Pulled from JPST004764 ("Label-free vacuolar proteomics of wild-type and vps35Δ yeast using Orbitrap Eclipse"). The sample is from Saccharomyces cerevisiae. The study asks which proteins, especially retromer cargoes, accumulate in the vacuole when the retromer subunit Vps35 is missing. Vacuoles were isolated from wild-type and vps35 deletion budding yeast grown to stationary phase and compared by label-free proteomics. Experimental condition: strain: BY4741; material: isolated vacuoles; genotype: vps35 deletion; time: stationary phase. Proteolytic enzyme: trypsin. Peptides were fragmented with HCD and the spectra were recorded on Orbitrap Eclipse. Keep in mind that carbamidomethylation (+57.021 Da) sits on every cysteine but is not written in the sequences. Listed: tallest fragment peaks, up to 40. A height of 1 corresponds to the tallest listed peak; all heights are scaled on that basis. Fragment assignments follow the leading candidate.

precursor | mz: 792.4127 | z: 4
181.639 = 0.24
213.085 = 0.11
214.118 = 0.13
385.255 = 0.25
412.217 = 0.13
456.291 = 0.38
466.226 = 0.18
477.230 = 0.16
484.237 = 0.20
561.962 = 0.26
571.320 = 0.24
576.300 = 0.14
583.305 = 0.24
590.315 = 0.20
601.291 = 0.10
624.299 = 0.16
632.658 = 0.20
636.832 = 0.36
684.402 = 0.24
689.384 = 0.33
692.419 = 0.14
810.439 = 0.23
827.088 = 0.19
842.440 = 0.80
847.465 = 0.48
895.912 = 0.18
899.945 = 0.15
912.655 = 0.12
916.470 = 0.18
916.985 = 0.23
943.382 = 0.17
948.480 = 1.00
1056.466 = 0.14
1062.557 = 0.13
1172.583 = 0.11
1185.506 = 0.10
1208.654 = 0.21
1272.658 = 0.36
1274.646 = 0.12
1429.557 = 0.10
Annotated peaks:
385.255  y3 +PLR
692.419  y6 +GHI
1272.658  y11
636.832  y11^2
842.440  y15^2
561.962  y15^3
899.945  y16^2 +D
948.480  y17^2 +P
632.658  y17^3
576.300  b5
689.384  b6 +L
1208.654  y11-CH4SO
810.439  y15-CH4SO^2
213.085  internal PD
412.217  internal PSNI
477.230  internal AYEL
484.237  internal PGLSE
583.305  internal PGLSEV
624.299  internal PDPSNI
Potential peptides:
#1 VAYELLPGLSEVPDPSNIPQM[+15.9949]HAGHIPLR, probability 0.90
Mods: oxidation on M21
Elemental formula: C142H224N38O42S
Calculated monoisotopic mass: 3165.6281 Da
Explained intensity: 58%
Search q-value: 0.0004
Protein's organism: Saccharomyces cerevisiae
Precursor neutral mass: 3165.622 Da
Stretches of unproven order: V1-L5, P7-V12, P15-I18, P19-A23, G24-I26, P27-R29